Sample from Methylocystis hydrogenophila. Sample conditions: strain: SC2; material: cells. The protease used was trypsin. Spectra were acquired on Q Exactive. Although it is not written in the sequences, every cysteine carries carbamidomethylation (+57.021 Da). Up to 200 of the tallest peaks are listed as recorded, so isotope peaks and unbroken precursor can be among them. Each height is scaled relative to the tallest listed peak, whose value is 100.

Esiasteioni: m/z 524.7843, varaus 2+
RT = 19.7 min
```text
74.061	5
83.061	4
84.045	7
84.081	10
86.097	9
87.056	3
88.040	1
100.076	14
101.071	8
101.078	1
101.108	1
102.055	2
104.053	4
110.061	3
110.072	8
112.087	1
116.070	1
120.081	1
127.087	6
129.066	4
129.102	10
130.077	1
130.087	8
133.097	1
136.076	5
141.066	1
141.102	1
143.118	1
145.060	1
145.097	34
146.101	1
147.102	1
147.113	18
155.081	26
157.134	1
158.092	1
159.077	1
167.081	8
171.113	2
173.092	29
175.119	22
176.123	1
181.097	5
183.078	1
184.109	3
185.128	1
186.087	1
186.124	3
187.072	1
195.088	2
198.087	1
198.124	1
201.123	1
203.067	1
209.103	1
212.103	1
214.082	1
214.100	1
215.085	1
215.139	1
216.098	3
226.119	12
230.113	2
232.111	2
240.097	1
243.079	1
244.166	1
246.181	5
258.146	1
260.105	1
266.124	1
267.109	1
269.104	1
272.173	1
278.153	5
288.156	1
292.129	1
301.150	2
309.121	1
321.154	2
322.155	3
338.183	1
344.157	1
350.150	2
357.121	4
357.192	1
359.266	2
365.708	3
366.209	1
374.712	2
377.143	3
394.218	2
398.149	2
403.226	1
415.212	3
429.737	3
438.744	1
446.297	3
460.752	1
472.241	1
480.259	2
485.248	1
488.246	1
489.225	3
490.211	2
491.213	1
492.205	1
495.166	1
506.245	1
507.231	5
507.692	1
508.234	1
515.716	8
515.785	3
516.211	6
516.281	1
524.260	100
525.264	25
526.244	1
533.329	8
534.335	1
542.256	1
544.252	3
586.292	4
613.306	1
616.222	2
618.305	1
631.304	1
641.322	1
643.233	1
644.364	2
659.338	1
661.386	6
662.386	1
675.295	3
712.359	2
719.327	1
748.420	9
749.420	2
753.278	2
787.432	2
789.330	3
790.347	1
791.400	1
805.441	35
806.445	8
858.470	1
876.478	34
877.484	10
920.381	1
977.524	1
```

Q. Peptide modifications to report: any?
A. None.

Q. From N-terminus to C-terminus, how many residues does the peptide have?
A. It has 11 residues.

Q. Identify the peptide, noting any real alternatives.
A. ATAGSQSSLVK (0.99)

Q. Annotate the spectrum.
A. y1 = 147.113; y2 = 246.181; y3 = 359.266; y4 = 446.297; y5 = 533.329; y6 = 661.386; y7 = 748.420; y7²⁺ = 374.712; y8 = 805.441; y8²⁺ = 403.226; y9 = 876.478; y9²⁺ = 438.744; y10 = 977.524; b2 = 173.092; b4 = 301.150; y1-H2O = 129.102; y1-NH3 = 130.087; y6-NH3 = 644.364; y7-H2O²⁺ = 365.708; y8-H2O = 787.432; y8-H2O²⁺ = 394.218; y9-H2O = 858.470; y9-H2O²⁺ = 429.737; y10-H2O²⁺ = 480.259; b2-H2O = 155.081; b3-H2O = 226.119; a2 = 145.097; prec-H2O²⁺ = 515.785; internal AG = 129.066; internal GS = 145.060; internal SQ-H2O = 198.087; internal SL = 201.123; internal TAG-H2O = 212.103; internal SQ = 216.098; internal TAG = 230.113; internal SSL = 288.156; internal AGSQ = 344.157; imm. T = 74.061; imm. Q-NH3 = 84.045; imm. K-NH3 = 84.081; imm. L/I = 86.097; imm. Q = 101.071; imm. K = 101.108; a2 M+1 = 146.101; y7-H2O²⁺ M+1 = 366.209; prec-H2O²⁺ M+1 = 516.281; y5 M+1 = 534.335; y6 M+1 = 662.386; y7 M+1 = 749.420; y8 M+1 = 806.445; y9 M+1 = 877.484
Another precursor seems to contribute: QMNMEHMK/2 at m/z 524.72, with b2 = 260.105; y2 = 278.153; y3 = 415.212; y4 = 544.252; y5 = 675.295; y7 = 920.381